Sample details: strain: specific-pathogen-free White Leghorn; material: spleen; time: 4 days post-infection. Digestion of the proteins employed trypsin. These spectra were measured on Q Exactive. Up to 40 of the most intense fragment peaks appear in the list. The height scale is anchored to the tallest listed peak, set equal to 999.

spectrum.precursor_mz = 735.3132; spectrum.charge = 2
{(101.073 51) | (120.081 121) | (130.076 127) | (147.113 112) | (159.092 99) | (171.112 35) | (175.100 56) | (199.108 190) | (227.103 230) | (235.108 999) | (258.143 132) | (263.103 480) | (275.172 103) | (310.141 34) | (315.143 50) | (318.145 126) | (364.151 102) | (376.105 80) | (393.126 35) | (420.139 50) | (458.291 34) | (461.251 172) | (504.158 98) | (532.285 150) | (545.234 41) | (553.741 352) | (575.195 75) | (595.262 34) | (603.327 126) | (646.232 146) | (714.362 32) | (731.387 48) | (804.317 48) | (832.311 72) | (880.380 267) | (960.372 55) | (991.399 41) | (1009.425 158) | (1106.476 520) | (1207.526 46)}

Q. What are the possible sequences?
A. DFTPEC[Methylthio]QAAWQK
Assignment confidence: firm, 99%

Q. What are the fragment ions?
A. y1 at 147.113, y2 at 275.172, y3 at 461.251, y4 at 532.285, y5 at 603.327, y6 at 731.387, y7 at 880.380, y8 at 1009.425, y9 at 1106.476, y9^2 at 553.741, y10 at 1207.526, b2 at 263.103, b3 at 364.151, y2-NH3 at 258.143, y6-NH3 at 714.362, y9-NH3^2 at 545.234, y10-H2O^2 at 595.262, a2 at 235.108, internal-TP-CO at 171.112, internal-TP at 199.108, internal-PE at 227.103, internal-WQ at 315.143, internal-C[Methylthio]QAA at 420.139, internal-PEC[Methylthio]Q at 504.158, internal-PEC[Methylthio]QA at 575.195, internal-PEC[Methylthio]QAA at 646.232, F immonium at 120.081, W immonium at 159.092

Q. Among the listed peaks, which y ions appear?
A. y1, y2, y3, y4, y5, y6, y7, y8, y9 and y10.

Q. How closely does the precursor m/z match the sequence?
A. The theoretical value, m/z 735.3130, yields a relative error of +0.2 ppm.

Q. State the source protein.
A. Hemoglobin subunit beta (HBB, P02112), residues 122 to 133; the same sequence is also encoded elsewhere (other genes: 1).

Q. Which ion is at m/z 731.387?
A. mz=731.387; ion=y6; description=the last 6 residues (QAAWQK), charge 1+